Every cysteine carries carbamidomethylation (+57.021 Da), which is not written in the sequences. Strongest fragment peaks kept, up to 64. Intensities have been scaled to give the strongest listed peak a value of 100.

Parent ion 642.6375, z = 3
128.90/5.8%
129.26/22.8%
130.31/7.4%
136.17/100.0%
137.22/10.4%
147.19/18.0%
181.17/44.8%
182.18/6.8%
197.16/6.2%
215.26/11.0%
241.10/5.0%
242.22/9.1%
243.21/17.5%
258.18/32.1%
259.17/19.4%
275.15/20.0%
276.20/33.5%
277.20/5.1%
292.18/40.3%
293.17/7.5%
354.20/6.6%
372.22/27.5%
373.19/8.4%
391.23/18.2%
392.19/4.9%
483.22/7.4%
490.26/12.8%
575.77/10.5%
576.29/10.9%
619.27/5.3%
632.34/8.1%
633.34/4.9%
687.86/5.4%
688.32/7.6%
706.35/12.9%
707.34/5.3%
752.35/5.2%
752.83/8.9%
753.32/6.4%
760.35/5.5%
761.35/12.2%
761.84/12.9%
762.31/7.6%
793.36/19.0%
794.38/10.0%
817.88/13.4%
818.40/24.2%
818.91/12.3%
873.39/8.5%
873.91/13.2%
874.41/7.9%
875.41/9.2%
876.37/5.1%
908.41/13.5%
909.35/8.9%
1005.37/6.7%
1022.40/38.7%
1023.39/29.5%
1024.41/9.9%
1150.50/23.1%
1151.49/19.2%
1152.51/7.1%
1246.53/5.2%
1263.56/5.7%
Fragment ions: y1 (147.19), y2 (276.20), y3 (391.23), y4 (490.26), y5 (619.27), y6 (706.35), y7 (793.36), y8 (908.41), y9 (1022.40), y10 (1150.50), y10^2 (575.77), y11 (1263.56), y11^2 (632.34), y13^2 (761.84), y14^2 (817.88), b2 (292.18), y2-H2O (258.18), y12-H2O^2 (687.86), y13-H2O^2 (752.35), b2-NH3 (275.15), y15-NH3^2 or y15-H2O^2 (873.39), Y immonium (136.17), y3 13C (392.19), y6 13C (707.34), y7 13C (794.38), y8 13C (909.35), y9 13C (1023.39), y10 13C (1151.49)
Candidate: YQIEEIKNDSSEVDEK - 0.99
Modifications: none; Elemental formula: C81H128N20O34; Mass error: +0.3 ppm; Matched intensity: 58%; Bond coverage: 13 of 15; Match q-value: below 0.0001; Protein: Uncharacterized protein (Tery_3816, Q10Y14); Protein positions: 44-59; Organism: Trichodesmium erythraeum; Measured neutral mass: 1924.891 Da

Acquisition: Species sampled: Trichodesmium erythraeum IMS101. Experimental condition: strain: IMS101. The proteins had been digested by trypsin. Acquired on Orbitrap Fusion. MS2 resolution: low (0.5 m/z tolerance).